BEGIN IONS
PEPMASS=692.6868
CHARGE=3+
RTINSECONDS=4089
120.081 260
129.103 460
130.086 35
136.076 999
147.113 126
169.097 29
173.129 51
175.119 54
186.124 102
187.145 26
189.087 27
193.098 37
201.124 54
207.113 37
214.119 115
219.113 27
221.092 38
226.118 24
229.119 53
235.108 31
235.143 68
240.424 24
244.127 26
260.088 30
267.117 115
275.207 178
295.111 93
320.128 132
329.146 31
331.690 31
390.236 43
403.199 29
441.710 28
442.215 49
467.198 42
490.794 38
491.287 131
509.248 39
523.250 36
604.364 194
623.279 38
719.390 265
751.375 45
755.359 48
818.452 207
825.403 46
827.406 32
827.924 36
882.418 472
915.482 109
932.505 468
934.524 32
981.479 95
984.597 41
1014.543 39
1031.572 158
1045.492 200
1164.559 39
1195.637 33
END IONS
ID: M[+15.9949]FKPSFAGYVNVDLTDKK
How sure: 0.99
Formula: C95H146N22O28S | Monoisotopic mass: 2075.0398 Da | Precursor mass error: -0.6 ppm | Share of listed intensity explained: 85% | Cleavages seen: 12 of 17 | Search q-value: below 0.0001 | Source protein: Beta-fructofuranosidase (A0A3Q7IMP2) | Position in protein: 492-509 | Taxon: Solanum lycopersicum | Residues the ladder does not order: M1-F2, K3-A7
Assigned peaks: 136.076: Imm-Y, 882.418: b8, 932.505: y8, 129.103: y1-H2O, 719.390: y6, 120.081: Imm-F, 818.452: y7, 1045.492: b9, 604.364: y5, 275.207: y2, 1031.572: y9, 491.287: y4, 147.113: y1, 214.119: int. VN, 267.117: a2, 915.482: y8-NH3, 186.124: int. VN-CO, 981.479: b9-CH4SO, 295.111: b2, 201.124: int. DL-CO, 229.119: int. DL, 825.403: b7, 390.236: y3, 1014.543: y9-NH3, 221.092: int. GY, 623.279: int. PSFAGY, 207.113: int. SF-CO, 193.098: int. GY-CO, 523.250: b9 2+, 130.086: y1-NH3, 329.146: int. NVD, 235.108: int. SF, 403.199: int. PSFA, 441.710: b8 2+, 219.113: int. FA, 244.127: int. DK

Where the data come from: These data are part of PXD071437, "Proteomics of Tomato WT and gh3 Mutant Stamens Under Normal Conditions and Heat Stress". The sample was sourced from Solanum lycopersicum. Experimental condition: strain: Micro-Tom; material: stamens from 10 mm floral buds. Peptides were produced with trypsin as the protease. Acquisition was done on Q Exactive.